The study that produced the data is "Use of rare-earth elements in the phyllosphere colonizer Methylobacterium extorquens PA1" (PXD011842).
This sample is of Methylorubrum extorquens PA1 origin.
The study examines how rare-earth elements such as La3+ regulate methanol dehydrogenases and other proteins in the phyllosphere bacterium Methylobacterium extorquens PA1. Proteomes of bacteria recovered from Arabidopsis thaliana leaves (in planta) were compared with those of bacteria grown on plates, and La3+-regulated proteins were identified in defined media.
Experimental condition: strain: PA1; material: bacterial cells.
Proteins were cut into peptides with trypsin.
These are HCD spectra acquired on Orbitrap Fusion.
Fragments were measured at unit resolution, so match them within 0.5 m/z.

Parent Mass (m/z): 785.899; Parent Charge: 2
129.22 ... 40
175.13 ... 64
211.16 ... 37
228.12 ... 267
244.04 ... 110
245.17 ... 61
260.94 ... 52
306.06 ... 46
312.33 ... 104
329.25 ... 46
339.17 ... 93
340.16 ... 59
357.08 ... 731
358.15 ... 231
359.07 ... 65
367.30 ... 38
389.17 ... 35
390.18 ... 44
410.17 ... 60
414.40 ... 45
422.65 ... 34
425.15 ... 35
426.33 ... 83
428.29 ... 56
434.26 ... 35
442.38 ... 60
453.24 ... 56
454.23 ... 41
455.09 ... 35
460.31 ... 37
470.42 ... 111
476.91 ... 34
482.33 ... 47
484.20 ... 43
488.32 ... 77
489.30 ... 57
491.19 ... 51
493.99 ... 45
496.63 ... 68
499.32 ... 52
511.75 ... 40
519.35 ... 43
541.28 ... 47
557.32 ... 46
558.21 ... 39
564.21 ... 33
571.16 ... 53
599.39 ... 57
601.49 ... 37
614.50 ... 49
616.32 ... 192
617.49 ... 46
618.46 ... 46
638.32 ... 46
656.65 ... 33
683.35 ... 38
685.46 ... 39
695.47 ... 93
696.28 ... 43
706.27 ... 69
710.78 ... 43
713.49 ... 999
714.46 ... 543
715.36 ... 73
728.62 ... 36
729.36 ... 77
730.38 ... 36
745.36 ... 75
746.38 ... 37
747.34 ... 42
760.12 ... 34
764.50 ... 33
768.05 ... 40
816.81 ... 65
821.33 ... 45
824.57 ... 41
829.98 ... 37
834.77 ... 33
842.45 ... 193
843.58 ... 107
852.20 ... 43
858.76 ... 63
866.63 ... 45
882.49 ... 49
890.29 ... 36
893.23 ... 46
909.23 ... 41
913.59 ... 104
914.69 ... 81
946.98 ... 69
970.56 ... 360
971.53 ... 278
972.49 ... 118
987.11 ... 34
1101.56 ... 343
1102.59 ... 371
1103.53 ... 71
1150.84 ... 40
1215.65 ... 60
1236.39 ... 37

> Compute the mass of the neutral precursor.
Subtract 1.00728 from the m/z and multiply the result by 2: 1569.783 Da.

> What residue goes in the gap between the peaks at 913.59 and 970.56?
For a gap of 56.97, the match is glycine (G), with residue mass 57.02.

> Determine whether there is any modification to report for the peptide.
None to report.

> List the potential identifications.
INEIMGAEPPGSSLR (confidence 0.99)

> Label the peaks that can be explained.
m/z 175.13: y1
m/z 211.16: b2-NH3
m/z 228.12: b2
m/z 329.25: a3
m/z 339.17: b3-H2O
m/z 357.08: b3 or y7²⁺
m/z 453.24: b4-NH3
m/z 470.42: b4
m/z 519.35: y5
m/z 616.32: y6
m/z 617.49: y6 isotope
m/z 695.47: y7-H2O
m/z 713.49: y7
m/z 714.46: y7 isotope
m/z 729.36: b7
m/z 730.38: b7 isotope
m/z 842.45: y8
m/z 843.58: y8 isotope
m/z 913.59: y9
m/z 970.56: y10
m/z 971.53: y10 isotope
m/z 1101.56: y11

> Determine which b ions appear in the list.
b2, b4 and b7.